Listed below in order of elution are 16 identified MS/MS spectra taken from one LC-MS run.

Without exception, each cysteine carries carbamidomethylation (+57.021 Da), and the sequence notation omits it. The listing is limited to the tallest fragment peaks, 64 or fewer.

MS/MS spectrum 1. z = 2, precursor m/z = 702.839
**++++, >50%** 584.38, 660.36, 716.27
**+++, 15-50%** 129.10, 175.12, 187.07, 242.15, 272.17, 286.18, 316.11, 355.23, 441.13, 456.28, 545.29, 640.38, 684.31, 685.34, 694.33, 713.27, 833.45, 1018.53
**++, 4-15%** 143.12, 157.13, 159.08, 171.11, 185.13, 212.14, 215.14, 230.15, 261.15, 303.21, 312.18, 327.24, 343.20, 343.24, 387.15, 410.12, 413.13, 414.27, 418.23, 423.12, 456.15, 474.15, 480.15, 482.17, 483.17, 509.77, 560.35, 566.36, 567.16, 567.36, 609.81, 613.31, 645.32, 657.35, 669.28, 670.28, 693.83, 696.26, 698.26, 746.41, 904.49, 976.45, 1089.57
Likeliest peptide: DAEANASADKEKR
Estimated confidence: near certain
Calculated mass: 1403.6641 Da
Order not fixed by the main ion series: A8-D9, K10-E11
Ion assignments:
y1+ +R: 175.12
y2+ +K: 303.21
y4+ +KE: 560.35
y6+ +AD: 746.41
y7+ +S: 833.45
y8+ +A: 904.49
y9+ +N: 1018.53
y9++: 509.77
y10+ +A: 1089.57
y10++: 545.29
y11++ +E: 609.81
y12++ +A: 645.32
b2+ +DA: 187.07
b3+ +E: 316.11
b4+ +A: 387.15
b8-NH3+: 713.27
a2+: 159.08
prec-H2O++: 693.83
prec-NH3++: 694.33

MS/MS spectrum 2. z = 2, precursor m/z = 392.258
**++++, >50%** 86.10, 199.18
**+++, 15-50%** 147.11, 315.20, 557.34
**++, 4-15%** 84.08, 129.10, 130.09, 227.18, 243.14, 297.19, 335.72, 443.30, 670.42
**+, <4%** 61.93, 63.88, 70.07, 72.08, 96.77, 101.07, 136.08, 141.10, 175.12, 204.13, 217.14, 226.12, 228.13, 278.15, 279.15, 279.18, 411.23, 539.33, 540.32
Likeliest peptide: LINKPAK
Estimated confidence: near certain
Calculated mass: 782.5014 Da
Order not fixed by the main ion series: P5-A6
Ion assignments:
y1+ +K: 147.11
y3+ +PA: 315.20
y4+ +K: 443.30
y5+ +N: 557.34
y6+ +I: 670.42
y6++: 335.72
b2+ +LI: 227.18
y1-H2O+: 129.10
y1-NH3+: 130.09
y3-H2O+: 297.19
y5-NH3+: 540.32
a2+: 199.18
IN internal: 228.13
NK internal: 243.14
NKPA internal: 411.23
P immonium: 70.07
K-NH3 immonium: 84.08
L/I immonium: 86.10

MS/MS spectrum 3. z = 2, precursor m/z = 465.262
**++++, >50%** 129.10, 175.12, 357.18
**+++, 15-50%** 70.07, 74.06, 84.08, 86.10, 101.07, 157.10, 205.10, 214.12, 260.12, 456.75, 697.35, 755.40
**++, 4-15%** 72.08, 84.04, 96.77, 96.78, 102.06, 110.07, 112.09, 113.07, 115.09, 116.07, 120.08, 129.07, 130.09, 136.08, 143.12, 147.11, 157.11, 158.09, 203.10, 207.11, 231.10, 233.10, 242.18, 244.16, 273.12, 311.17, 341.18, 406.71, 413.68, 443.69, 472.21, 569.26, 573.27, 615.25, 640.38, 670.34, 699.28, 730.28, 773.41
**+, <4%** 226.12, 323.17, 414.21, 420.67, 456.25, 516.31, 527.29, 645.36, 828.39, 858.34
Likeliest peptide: RQELLDR
Estimated confidence: near certain
Calculated mass: 928.5090 Da
Order not fixed by the main ion series: none
Ion assignments:
y1+ +R: 175.12
y4+ +LLD: 516.31
y5+ +E: 645.36
y6+ +Q: 773.41
b3+ +RQE: 414.21
b4+ +L: 527.29
b5+ +L: 640.38
b6+ +D: 755.40
y1-H2O+: 157.11
y1-NH3+: 158.09
y2-NH3+: 273.12
prec-NH3++: 456.75
E-H2O immonium: 84.04
L/I immonium: 86.10
Q immonium: 101.07
E immonium: 102.06
R-NH3 immonium: 112.09

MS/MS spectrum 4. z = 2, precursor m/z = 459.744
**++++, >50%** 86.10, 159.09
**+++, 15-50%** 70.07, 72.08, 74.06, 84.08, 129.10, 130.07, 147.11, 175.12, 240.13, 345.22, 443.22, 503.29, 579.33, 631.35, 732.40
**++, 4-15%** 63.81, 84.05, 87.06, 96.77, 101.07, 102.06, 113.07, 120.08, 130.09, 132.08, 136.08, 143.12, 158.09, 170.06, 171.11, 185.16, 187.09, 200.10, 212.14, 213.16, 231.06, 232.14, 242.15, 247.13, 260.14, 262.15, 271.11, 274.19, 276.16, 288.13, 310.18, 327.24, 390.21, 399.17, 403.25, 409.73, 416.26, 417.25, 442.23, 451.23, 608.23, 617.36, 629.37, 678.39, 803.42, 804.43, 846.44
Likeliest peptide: WTQIQSR
Estimated confidence: near certain
Calculated mass: 917.4719 Da
Order not fixed by the main ion series: none
Ion assignments:
y1+ +R: 175.12
y2+ +S: 262.15
y3+ +Q: 390.21
y4+ +I: 503.29
y5+ +Q: 631.35
y6+ +T: 732.40
b2+ +WT: 288.13
y1-NH3+: 158.09
b3-NH3+: 399.17
a2+: 260.14
prec-NH3++: 451.23
T immonium: 74.06
Q-NH3 immonium: 84.05
L/I immonium: 86.10
Q immonium: 101.07
W immonium: 159.09

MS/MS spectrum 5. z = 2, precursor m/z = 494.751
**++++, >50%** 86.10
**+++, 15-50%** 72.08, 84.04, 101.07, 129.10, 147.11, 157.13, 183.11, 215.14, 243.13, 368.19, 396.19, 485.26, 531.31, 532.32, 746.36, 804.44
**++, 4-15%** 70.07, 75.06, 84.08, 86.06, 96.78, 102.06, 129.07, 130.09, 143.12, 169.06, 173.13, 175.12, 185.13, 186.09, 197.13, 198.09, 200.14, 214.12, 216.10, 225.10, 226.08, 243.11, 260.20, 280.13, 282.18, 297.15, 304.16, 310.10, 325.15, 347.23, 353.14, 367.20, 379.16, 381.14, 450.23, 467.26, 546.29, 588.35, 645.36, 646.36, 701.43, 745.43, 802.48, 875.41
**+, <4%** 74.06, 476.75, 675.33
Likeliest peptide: LEAELEER
Estimated confidence: near certain
Calculated mass: 987.4873 Da
Order not fixed by the main ion series: L5-E6
Ion assignments:
y1+ +R: 175.12
y2+ +E: 304.16
y4+ +LE: 546.29
y5+ +E: 675.33
y6+ +A: 746.36
y7+ +E: 875.41
b2+ +LE: 243.13
a2+: 215.14
E-H2O immonium: 84.04
L/I immonium: 86.10
E immonium: 102.06

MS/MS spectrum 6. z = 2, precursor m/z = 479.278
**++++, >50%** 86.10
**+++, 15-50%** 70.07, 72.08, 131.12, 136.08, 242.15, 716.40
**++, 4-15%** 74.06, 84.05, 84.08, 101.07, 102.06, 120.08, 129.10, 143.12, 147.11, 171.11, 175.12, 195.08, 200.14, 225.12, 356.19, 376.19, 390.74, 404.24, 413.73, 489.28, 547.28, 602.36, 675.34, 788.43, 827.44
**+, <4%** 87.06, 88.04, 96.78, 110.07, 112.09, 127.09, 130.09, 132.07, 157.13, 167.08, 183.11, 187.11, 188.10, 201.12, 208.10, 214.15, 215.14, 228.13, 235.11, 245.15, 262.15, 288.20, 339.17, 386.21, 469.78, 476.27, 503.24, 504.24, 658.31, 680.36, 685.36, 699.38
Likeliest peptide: LQNLLNSR
Estimated confidence: near certain
Calculated mass: 956.5403 Da
Order not fixed by the main ion series: L1-Q2
Ion assignments:
y1+ +R: 175.12
y2+ +S: 262.15
y3+ +N: 376.19
y4+ +L: 489.28
y5+ +L: 602.36
y6+ +N: 716.40
b2+ +LQ: 242.15
b3+ +N: 356.19
y6-NH3+: 699.38
y7-NH3+: 827.44
y7-H2O++: 413.73
b2-NH3+: 225.12
b3-NH3+: 339.17
a2+: 214.15
NL-CO internal: 200.14
NL internal: 228.13
Q-NH3 immonium: 84.05
L/I immonium: 86.10
N immonium: 87.06
Q immonium: 101.07
R-NH3 immonium: 112.09

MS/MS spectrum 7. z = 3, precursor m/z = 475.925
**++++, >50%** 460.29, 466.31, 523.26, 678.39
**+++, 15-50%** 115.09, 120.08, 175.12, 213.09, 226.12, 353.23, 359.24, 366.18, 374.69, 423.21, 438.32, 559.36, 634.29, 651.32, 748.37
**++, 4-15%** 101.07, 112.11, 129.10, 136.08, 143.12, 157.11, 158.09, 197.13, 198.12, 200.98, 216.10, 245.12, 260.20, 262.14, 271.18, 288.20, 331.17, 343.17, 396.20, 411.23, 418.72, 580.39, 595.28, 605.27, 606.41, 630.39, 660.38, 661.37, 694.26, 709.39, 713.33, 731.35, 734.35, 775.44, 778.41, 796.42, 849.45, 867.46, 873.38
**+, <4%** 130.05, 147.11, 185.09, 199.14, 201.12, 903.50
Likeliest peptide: RPVLPDPQFNSR
Estimated confidence: near certain
Calculated mass: 1424.7524 Da
Order not fixed by the main ion series: R1-V3, P5-D6, F9-S11
Ion assignments:
y1+ +R: 175.12
y4+ +FNS: 523.26
y5+ +Q: 651.32
y6+ +P: 748.37
y6++: 374.69
b3+ +RPV: 353.23
b4+ +L: 466.31
b6+ +PD: 678.39
b7+ +P: 775.44
b8+ +Q: 903.50
y1-H2O+: 157.11
y1-NH3+: 158.09
y2-NH3+: 245.12
y5-NH3+: 634.29
y6-NH3+: 731.35
y6-NH3++: 366.18
b6-H2O+: 660.38
b6-NH3+: 661.37
a4+: 438.32
PD-CO internal: 185.09
PV internal: 197.13
PQ-CO internal: 198.12
PD internal: 213.09
PQ internal: 226.12
Q immonium: 101.07
F immonium: 120.08

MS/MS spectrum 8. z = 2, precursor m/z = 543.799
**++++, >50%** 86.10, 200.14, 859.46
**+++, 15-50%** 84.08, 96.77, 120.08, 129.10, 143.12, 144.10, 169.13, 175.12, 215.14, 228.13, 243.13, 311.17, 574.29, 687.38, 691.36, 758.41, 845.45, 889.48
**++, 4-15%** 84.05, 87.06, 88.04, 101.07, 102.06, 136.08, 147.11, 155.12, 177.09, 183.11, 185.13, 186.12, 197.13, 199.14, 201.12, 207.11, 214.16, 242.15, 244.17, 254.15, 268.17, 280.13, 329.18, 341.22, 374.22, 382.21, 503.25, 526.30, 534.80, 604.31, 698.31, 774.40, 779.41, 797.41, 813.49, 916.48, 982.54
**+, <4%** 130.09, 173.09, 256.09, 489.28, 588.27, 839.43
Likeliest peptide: NLTALAEAGAR
Estimated confidence: near certain
Calculated mass: 1085.5829 Da
Order not fixed by the main ion series: N1-L2, A8-A10
Ion assignments:
y1+ +R: 175.12
y4+ +AGA: 374.22
y5+ +E: 503.25
y6+ +A: 574.29
y7+ +L: 687.38
y8+ +A: 758.41
y9+ +T: 859.46
b2+ +NL: 228.13
b3+ +T: 329.18
b3-H2O+: 311.17
b4-H2O+: 382.21
a1+: 87.06
a2+: 200.14
prec-H2O++: 534.80
TA internal: 173.09
AL internal: 185.13
LT-H2O internal: 197.13
LT internal: 215.14
E-H2O immonium: 84.05
L/I immonium: 86.10
E immonium: 102.06

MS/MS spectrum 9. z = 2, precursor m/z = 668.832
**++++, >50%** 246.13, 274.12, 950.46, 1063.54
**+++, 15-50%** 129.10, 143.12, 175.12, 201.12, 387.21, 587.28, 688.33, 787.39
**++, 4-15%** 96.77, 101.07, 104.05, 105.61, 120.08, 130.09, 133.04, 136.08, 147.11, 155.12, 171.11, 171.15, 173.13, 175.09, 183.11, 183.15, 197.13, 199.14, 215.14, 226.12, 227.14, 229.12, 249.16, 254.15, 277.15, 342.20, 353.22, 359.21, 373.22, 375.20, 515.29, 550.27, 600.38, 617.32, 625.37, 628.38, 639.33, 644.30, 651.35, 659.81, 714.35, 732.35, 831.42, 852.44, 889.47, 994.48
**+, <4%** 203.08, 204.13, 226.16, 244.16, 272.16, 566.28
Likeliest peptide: CLIYVTPDAER
Estimated confidence: near certain
Calculated mass: 1335.6493 Da
Order not fixed by the main ion series: C1-L2, P7-D8, A9-E10
Ion assignments:
y1+ +R: 175.12
y3+ +AE: 375.20
y5+ +PD: 587.28
y6+ +T: 688.33
y7+ +V: 787.39
y8+ +Y: 950.46
y9+ +I: 1063.54
b2+ +CL: 274.12
b3+ +I: 387.21
b4+ +Y: 550.27
a1+: 133.04
a2+: 246.13
a3+: 359.21
VT-CO internal: 173.13
VT-H2O internal: 183.11
VT internal: 201.12
IY-CO internal: 249.16
IY internal: 277.15
Y immonium: 136.08

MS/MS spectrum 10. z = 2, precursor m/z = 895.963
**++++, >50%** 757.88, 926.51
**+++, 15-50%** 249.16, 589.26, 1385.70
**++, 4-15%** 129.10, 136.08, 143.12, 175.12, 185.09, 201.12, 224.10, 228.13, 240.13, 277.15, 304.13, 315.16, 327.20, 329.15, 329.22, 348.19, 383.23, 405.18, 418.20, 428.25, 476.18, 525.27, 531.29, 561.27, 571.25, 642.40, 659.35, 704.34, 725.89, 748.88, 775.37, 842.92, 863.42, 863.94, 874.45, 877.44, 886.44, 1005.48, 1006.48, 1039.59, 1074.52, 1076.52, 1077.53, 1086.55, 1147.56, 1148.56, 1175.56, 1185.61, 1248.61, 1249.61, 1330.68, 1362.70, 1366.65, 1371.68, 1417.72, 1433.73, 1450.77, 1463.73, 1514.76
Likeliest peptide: YIPSGSM[+15.9949]LPGLQIQDR
Estimated confidence: near certain
Calculated mass: 1789.9033 Da
Order not fixed by the main ion series: Y1-I2, G5-M7, P9-L11, Q14-D15
Ion assignments:
y1+ +R: 175.12
y3+ +QD: 418.20
y4+ +I: 531.29
y5+ +Q: 659.35
y8+ +PGL: 926.51
y9+ +L: 1039.59
y12+ +GSM[+15.9949]: 1330.68
y13+ +S: 1417.72
y14+ +P: 1514.76
y14++: 757.88
b2+ +YI: 277.15
y14-CH4SO+: 1450.77
y14-CH4SO++: 725.89
y14-H2O++: 748.88
a2+: 249.16
PS internal: 185.09
PSGS internal: 329.15
GSM[+15.9949]L internal: 405.18
PSGSM[+15.9949] internal: 476.18
PSGSM[+15.9949]L internal: 589.26
Y immonium: 136.08

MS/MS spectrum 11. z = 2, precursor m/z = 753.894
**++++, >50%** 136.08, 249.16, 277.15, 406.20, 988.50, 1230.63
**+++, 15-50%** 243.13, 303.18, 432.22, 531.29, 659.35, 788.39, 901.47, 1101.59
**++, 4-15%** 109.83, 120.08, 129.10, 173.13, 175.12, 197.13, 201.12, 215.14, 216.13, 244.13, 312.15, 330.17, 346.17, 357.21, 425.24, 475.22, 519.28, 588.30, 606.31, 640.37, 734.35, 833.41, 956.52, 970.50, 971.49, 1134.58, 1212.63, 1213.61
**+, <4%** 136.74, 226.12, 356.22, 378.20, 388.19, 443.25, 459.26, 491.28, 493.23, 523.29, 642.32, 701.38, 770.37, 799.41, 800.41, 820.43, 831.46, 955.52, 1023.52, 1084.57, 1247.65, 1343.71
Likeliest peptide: YLELSLEQVEQR
Estimated confidence: near certain
Calculated mass: 1505.7726 Da
Order not fixed by the main ion series: none
Ion assignments:
y1+ +R: 175.12
y2+ +Q: 303.18
y3+ +E: 432.22
y4+ +V: 531.29
y5+ +Q: 659.35
y6+ +E: 788.39
y7+ +L: 901.47
y8+ +S: 988.50
y9+ +L: 1101.59
y10+ +E: 1230.63
y11+ +L: 1343.71
b2+ +YL: 277.15
b3+ +E: 406.20
b4+ +L: 519.28
b5+ +S: 606.31
y5-NH3+: 642.32
y8-H2O+: 970.50
y9-NH3+: 1084.57
y10-H2O+: 1212.63
y10-NH3+: 1213.61
b3-H2O+: 388.19
b5-H2O+: 588.30
b6-H2O+: 701.38
a2+: 249.16
a3+: 378.20
a4+: 491.28
LS-CO internal: 173.13
LS internal: 201.12
LE-CO internal: 215.14
LE internal: 243.13
ELS-H2O internal: 312.15
ELS internal: 330.17
LEL internal: 356.22
LELS internal: 443.25
Y immonium: 136.08

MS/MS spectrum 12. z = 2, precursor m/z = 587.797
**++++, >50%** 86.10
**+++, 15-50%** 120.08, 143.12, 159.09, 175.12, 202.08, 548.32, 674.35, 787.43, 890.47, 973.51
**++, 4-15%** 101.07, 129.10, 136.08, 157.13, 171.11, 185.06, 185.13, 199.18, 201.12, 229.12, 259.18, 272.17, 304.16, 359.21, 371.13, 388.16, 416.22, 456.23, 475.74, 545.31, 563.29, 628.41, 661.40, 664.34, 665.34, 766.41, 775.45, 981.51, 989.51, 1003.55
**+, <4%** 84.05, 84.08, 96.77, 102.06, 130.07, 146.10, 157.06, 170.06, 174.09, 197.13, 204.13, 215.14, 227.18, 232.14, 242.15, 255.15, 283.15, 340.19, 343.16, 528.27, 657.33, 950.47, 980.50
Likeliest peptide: SNWLEQLER
Estimated confidence: near certain
Calculated mass: 1173.5778 Da
Order not fixed by the main ion series: S1-N2, Q6-L7
Ion assignments:
y1+ +R: 175.12
y2+ +E: 304.16
y4+ +QL: 545.31
y5+ +E: 674.35
y6+ +L: 787.43
y7+ +W: 973.51
b2+ +SN: 202.08
b3+ +W: 388.16
y4-NH3+: 528.27
b2-NH3+: 185.06
b3-NH3+: 371.13
a2+: 174.09
QL internal: 242.15
E-H2O immonium: 84.05
L/I immonium: 86.10
Q immonium: 101.07
E immonium: 102.06
W immonium: 159.09
Apparently also in the isolation window: VPTPNVSAVDLTFGPSR, charge 3, m/z 586.31; its peaks: b2+ 197.13, y3+ 359.21, y4+ 416.22, y5+ 563.29, y6+ 664.34, b8+ 766.41, b10+ 980.50

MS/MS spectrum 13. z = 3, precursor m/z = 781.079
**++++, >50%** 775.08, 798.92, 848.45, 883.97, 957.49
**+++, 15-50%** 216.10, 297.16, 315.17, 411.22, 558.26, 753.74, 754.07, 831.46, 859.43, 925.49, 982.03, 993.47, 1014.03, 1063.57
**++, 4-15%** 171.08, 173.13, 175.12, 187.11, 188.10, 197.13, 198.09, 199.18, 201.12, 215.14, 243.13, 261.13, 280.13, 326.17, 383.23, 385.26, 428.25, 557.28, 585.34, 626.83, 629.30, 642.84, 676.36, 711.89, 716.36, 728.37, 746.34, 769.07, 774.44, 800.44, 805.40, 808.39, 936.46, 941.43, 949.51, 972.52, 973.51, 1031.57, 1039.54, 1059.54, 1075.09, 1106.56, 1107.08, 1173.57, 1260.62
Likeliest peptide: QSVIM[+15.9949]AVSSGLGRPEVEAELPR
Estimated confidence: near certain
Calculated mass: 2340.2107 Da
Order not fixed by the main ion series: G10-L11, G12-R13, P14-E17, A18-E19, L20-P21
Ion assignments:
y1+ +R: 175.12
y3+ +LP: 385.26
y5+ +AE: 585.34
y9+: 1039.54
y11++ +GR: 626.83
y13++ +GL: 711.89
y15++ +SS: 798.92
y16++ +V: 848.45
y17++ +A: 883.97
y18++ +M[+15.9949]: 957.49
y19++ +I: 1014.03
y19+++: 676.36
y20++ +V: 1063.57
y21++ +S: 1107.08
b2+ +QS: 216.10
b3+ +V: 315.17
b4+ +I: 428.25
y18-CH4SO++: 925.49
y19-CH4SO++: 982.03
y20-CH4SO++: 1031.57
y21-CH4SO++: 1075.09
b2-H2O+: 198.09
b3-H2O+: 297.16
b4-NH3+: 411.22
b5-H2O+: 557.28
b5-NH3+: 558.26
b6-NH3+: 629.30
b7-NH3+: 728.37
b13-H2O++: 642.84
a2+: 188.10
prec-H2O+++: 775.08
SV internal: 187.11
EL-CO internal: 215.14
EL internal: 243.13
IM[+15.9949] internal: 261.13
PEV internal: 326.17

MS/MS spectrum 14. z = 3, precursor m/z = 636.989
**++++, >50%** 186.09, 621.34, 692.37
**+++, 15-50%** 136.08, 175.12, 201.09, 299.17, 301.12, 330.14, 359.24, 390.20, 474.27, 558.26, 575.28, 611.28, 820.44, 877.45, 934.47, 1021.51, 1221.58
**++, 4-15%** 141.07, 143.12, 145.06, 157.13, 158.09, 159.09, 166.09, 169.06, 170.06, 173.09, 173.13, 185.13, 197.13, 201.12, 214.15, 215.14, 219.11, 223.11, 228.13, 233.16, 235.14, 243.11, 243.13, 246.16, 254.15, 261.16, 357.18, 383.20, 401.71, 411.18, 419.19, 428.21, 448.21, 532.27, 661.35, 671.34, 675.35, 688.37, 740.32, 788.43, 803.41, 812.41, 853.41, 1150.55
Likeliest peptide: ANLEFIAESGGQAFDLAR
Estimated confidence: near certain
Calculated mass: 1907.9377 Da
Order not fixed by the main ion series: A1-N2
Ion assignments:
y1+ +R: 175.12
y2+ +A: 246.16
y3+ +L: 359.24
y4+ +D: 474.27
y5+ +F: 621.34
y6+ +A: 692.37
y7+ +Q: 820.44
y8+ +G: 877.45
y9+ +G: 934.47
y10+ +S: 1021.51
y11+ +E: 1150.55
y12+ +A: 1221.58
b2+ +AN: 186.09
b3+ +L: 299.17
b4+ +E: 428.21
b5+ +F: 575.28
b6+ +I: 688.37
y6-NH3+: 675.35
y7-NH3+: 803.41
y7-H2O++: 401.71
b2-NH3+: 169.06
b4-NH3+: 411.18
b5-NH3+: 558.26
b6-NH3+: 671.34
a2+: 158.09
SG internal: 145.06
IA-CO internal: 157.13
AE-CO internal: 173.09
IA internal: 185.13
AE internal: 201.09
LE-CO internal: 215.14
NL internal: 228.13
FI-CO internal: 233.16
GGQ internal: 243.11
LE internal: 243.13
FI internal: 261.16
SGGQ internal: 330.14
NLE internal: 357.18
LEF internal: 390.20

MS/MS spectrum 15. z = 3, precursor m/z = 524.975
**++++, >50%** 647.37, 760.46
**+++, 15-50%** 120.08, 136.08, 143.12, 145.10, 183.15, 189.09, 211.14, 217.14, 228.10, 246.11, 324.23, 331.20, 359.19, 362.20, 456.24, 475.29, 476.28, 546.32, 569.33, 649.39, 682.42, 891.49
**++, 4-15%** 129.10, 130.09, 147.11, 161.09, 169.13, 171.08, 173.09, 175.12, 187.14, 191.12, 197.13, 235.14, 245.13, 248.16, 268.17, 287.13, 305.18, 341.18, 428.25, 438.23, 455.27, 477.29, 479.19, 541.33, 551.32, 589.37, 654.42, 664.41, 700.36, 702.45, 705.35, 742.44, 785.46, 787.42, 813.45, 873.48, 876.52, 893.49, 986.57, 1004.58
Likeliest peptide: TSGIPILMLTALGGTK
Estimated confidence: near certain
Calculated mass: 1571.8957 Da
Order not fixed by the main ion series: T1-S2
Ion assignments:
y1+ +K: 147.11
y2+ +T: 248.16
y3+ +G: 305.18
y4+ +G: 362.20
y5+ +L: 475.29
y6+ +A: 546.32
y7+ +T: 647.37
y8+ +L: 760.46
y9+ +M: 891.49
y10+ +L: 1004.58
y13++ +IPI: 664.41
b2+ +TS: 189.09
b3+ +G: 246.11
b4+ +I: 359.19
b5+ +P: 456.24
b6+ +I: 569.33
b7+ +L: 682.42
b8+ +M: 813.45
y1-H2O+: 129.10
y1-NH3+: 130.09
y4-NH3++: 173.09
y8-H2O+: 742.44
y9-H2O+: 873.48
y10-H2O+: 986.57
b2-H2O+: 171.08
b3-H2O+: 228.10
b4-H2O+: 341.18
b5-H2O+: 438.23
b6-H2O+: 551.32
a2+: 161.09
a4+: 331.20
a5+: 428.25
a6+: 541.33
a7+: 654.42
a8+: 785.46
IP-CO internal: 183.15
IP internal: 211.14
LM-CO internal: 217.14
LM internal: 245.13
GIP internal: 268.17
IPI internal: 324.23
PILM internal: 455.27

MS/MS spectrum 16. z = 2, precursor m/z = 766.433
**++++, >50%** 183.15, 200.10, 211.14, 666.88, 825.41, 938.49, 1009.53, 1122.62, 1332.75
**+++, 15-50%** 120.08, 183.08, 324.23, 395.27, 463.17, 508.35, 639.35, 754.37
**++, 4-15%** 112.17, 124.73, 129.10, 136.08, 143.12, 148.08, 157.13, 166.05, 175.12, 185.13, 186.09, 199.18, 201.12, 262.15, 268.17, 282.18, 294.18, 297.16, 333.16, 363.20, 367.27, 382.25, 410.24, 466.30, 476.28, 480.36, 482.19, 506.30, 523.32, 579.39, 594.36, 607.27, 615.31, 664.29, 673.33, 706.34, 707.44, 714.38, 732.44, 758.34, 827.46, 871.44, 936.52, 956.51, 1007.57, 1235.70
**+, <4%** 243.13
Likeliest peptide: AQPLLALADYITSR
Estimated confidence: very likely
Calculated mass: 1530.8406 Da
Order not fixed by the main ion series: A1-Q2
Ion assignments:
y1+ +R: 175.12
y2+ +S: 262.15
y3+ +T: 363.20
y4+ +I: 476.28
y5+ +Y: 639.35
y6+ +D: 754.37
y7+ +A: 825.41
y8+ +L: 938.49
y9+ +A: 1009.53
y10+ +L: 1122.62
y11+ +L: 1235.70
y12+ +P: 1332.75
y12++: 666.88
b2+ +AQ: 200.10
b3+ +P: 297.16
b4+ +L: 410.24
b5+ +L: 523.32
b6+ +A: 594.36
b7+ +L: 707.44
b2-NH3+: 183.08
b5-NH3+: 506.30
a4+: 382.25
PL-CO internal: 183.15
LA internal: 185.13
PL internal: 211.14
PLL internal: 324.23
PLLA internal: 395.27
PLLAL internal: 508.35
PLLALA internal: 579.39
Y immonium: 136.08

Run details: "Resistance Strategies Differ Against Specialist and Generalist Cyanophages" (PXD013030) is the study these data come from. Proteins extracted in 2% SDC with sonication, reduced, alkylated and digested twice with trypsin, desalted on C18 tips; label-free reverse-phase nanoLC (180 min gradient) on a Q Exactive Plus, positive mode, top-10 HCD. The sample: organism: Synechococcus; treatment: cyanophage infection. Protease: trypsin. Peptides were fragmented with HCD.